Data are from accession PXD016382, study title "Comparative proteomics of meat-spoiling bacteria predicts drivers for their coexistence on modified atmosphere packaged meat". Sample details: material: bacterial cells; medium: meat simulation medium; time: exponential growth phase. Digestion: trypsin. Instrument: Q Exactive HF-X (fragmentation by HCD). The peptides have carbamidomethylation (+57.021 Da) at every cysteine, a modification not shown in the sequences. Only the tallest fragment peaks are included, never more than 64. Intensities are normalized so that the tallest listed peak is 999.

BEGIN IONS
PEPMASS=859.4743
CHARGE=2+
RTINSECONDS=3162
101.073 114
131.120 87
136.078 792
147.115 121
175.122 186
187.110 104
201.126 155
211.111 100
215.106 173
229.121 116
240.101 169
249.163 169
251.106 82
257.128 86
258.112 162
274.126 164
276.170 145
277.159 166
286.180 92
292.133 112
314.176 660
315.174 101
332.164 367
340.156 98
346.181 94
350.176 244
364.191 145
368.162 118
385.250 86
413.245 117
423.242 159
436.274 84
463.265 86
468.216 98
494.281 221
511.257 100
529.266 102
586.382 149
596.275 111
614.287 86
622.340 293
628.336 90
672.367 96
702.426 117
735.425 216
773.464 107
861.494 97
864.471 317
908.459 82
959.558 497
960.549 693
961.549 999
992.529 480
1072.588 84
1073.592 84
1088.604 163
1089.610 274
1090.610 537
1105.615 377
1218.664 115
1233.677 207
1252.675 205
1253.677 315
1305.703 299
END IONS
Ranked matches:
1) VDVVSQMVSANQTLVK	very strong
PTMs: none; Monoisotopic mass: 1716.9080 Da; Share of listed intensity explained: 26%; Bonds covered: 9 of 15; Neutral mass: 1716.934 Da; Residues the ladder does not order: V1-D2, V8-S9, N11-V15
Annotation: {"101.073": "imm. Q", "147.115": "y1", "187.110": "a2", "215.106": "b2", "286.180": "a3", "314.176": "b3", "385.250": "a4", "413.245": "b4", "628.336": "b6", "702.426": "y6", "773.464": "y7", "959.558": "y9", "1072.588": "y10-18", "1073.592": "y10-17", "1090.610": "y10", "1218.664": "y11", "1305.703": "y12"}
Likely co-fragmented peptide: EVEQQLQEIQAFTR [z=2] - y1 175.122, b2 229.121, y2 276.170, y3 423.242, y4 494.281, b5 614.287, y5 622.340, y6 735.425, y7 864.471, y8 992.529, y9 1105.615, y10 1233.677